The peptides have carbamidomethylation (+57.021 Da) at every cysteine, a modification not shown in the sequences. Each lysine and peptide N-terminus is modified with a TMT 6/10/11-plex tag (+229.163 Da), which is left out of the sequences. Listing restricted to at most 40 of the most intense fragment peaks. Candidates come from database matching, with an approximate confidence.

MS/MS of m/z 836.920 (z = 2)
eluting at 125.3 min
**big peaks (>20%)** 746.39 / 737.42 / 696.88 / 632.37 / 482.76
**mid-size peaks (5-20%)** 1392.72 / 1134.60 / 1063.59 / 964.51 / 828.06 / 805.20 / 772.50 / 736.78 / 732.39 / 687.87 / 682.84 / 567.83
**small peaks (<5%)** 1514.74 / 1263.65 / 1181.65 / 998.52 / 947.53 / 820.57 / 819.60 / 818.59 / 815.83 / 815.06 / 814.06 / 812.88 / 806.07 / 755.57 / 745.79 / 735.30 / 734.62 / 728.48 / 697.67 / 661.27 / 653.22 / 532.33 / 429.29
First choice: RFQSTDVAEEVY (secure, 99%)
Calculated monoisotopic mass: 1671.8307 Da
Matched intensity: 74%
Backbone bonds with an ion: 7 of 11
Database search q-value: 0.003
From protein: Guanine deaminase (Gda, Q9WTT6)
Location: 113-124
Assigned peaks: 696.88: b10(2+); 746.39: b11(2+); 482.76: b6(2+); 737.42: b11-H2O(2+); 632.37: b9(2+); 964.51: b6; 828.06: precursor-H2O(2+); 1392.72: b10; 1063.59: b7; 567.83: b8(2+); 1134.60: b8; 532.33: b7(2+); 1263.65: b9; 947.53: b6-NH3; 661.27: b3

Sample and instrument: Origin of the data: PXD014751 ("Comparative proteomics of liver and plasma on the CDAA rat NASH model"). The specimen is from Rattus norvegicus. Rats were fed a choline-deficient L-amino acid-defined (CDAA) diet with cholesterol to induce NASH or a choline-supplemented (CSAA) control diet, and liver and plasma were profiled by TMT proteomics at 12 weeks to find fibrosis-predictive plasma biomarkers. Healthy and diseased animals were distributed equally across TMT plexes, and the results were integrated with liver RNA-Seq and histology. Sample details: strain: Han Wistar (RjHan:WI); time: 12 weeks on diet; diet: CDAA and CSAA animals mixed in one TMT plex. The proteins underwent trypsin digestion. Spectra were recorded on Orbitrap Fusion Lumos using CID fragmentation. Low-resolution MS/MS; allow 0.5 m/z on fragment masses.